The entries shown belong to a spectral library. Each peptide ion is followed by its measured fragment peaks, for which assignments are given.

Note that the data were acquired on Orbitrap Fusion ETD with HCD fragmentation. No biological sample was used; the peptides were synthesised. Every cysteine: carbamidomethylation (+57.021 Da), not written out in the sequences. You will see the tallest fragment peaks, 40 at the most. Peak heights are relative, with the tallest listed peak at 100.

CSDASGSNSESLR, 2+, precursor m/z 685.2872
104.418 4
128.470 4
133.043 21 a1
151.937 5
157.060 8
172.077 6
178.205 8
178.221 23
220.074 10 a2
248.070 10 b2
260.761 6
285.146 6
345.086 10 b3-H2O
363.096 57 b3
375.237 11 y3
387.870 7
402.921 6
408.927 6
434.134 13 b4
521.164 8 b5
546.899 7
591.309 11 y5
676.294 29
676.774 10 precursor-NH3 2+
705.353 12 y6
791.568 7
792.381 10 y7
849.406 71 y8
936.436 100 y9
1007.476 38 y10
1122.502 51 y11
1314.112 7
Conf.: confident, 99%

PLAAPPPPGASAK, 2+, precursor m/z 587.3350
110.071 21
120.080 19
129.102 20 y1-H2O
133.043 6
136.075 16
147.112 27 y1
155.082 6 internal PG
175.118 5
178.223 8
183.148 18 a2
211.143 14 b2
218.149 7 y2
230.113 6 internal ASA
242.149 8
245.114 37
263.104 7
265.101 38
282.091 5
282.180 16 b3
308.196 7
325.187 6
353.218 14 b4
379.232 18
413.178 6
422.275 6 a5
450.270 31 b5
494.744 6
501.247 5
538.808 23 y12 2+
543.238 5
578.315 15
627.343 17 y7
724.398 100 y8
795.431 22
821.448 16 y9
866.470 19
956.516 6 b11
979.554 7
1003.561 5
1076.593 7
Conf.: confident, 99%